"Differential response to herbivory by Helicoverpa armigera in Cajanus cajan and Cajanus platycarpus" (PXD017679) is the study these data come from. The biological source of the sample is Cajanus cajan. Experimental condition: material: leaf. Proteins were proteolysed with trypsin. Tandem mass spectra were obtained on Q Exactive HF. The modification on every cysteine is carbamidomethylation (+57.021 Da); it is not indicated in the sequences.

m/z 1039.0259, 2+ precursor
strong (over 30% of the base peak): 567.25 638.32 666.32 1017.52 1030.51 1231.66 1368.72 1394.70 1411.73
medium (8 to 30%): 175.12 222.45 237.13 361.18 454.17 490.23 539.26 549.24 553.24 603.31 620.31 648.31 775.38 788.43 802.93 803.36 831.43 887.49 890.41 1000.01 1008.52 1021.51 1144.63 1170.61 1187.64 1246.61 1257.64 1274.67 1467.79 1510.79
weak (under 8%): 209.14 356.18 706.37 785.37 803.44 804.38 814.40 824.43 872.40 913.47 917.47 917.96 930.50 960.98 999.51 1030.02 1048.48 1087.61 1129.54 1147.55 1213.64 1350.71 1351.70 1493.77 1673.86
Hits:
1) LSGGDHVHSGTVVGK[+43.0058]LEGER	75%
Precursor neutral mass: 2076.037 Da
Identified fragments:
  666.32 b7
  567.25 b6
  638.32 a7
  1030.51 precursor-NH3++
  1394.70 y13-NH3
  1411.73 y13
  539.26 a6
  361.18 y3
  1274.67 y12
  1257.64 y12-NH3
  175.12 y1
  1187.64 y11
  648.31 b7-H2O
  1170.61 y11-NH3
  237.13 internal HV
  1246.61 b13
  890.41 b9
  603.31 y5
  831.43 y7
  549.24 b6-H2O
  490.23 y4
  1510.79 y14
  209.14 internal HV-CO
  785.37 b8-H2O
  814.40 y7-NH3
  1493.77 y14-NH3
  824.43 y15++
  872.40 b9-H2O
  1147.55 b12
  913.47 y8-NH3
  706.37 y13++
  1048.48 b11
  1030.02 precursor-H2O++
  930.50 y8
  1129.54 b12-H2O